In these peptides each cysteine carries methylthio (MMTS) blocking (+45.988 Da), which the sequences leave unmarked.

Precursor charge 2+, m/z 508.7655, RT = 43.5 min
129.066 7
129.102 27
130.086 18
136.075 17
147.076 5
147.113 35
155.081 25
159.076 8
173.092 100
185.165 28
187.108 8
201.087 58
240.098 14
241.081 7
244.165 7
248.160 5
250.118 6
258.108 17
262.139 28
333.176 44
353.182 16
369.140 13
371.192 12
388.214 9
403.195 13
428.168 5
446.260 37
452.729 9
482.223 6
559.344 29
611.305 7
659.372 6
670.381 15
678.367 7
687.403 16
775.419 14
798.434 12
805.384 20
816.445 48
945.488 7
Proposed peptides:
* AEEQLLADK (99%)
Calculated mass: 1015.5186 Da | Explained intensity: 70% | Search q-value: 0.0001 | From protein: Aspartate aminotransferase (AXG93_3384s1440, A0A176WEN9) | Location: 143-151 | Taxon: Marchantia polymorpha
Marked peaks:
129.066 7 none
129.102 27 y1-H2O
130.086 18 y1-NH3
136.075 17 none
147.076 5 none
147.113 35 y1
155.081 25 none
159.076 8 none
173.092 100 a2
185.165 28 none
187.108 8 none
201.087 58 b2
240.098 14 internal-EQ-H2O
241.081 7 none
244.165 7 none
248.160 5 none
250.118 6 none
258.108 17 internal-EQ
262.139 28 y2
333.176 44 y3
353.182 16 internal-EQL-H2O
369.140 13 none
371.192 12 internal-EQL
388.214 9 none
403.195 13 none
428.168 5 none
446.260 37 y4
452.729 9 none
482.223 6 none
559.344 29 y5
611.305 7 none
659.372 6 none
670.381 15 y6-NH3
678.367 7 none
687.403 16 y6
775.419 14 none
798.434 12 y7-H2O
805.384 20 none
816.445 48 y7
945.488 7 y8

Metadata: The sample was obtained from Marchantia polymorpha. The proteins had been digested by trypsin. The spectra come from Orbitrap Exploris 480, and fragmentation was by HCD.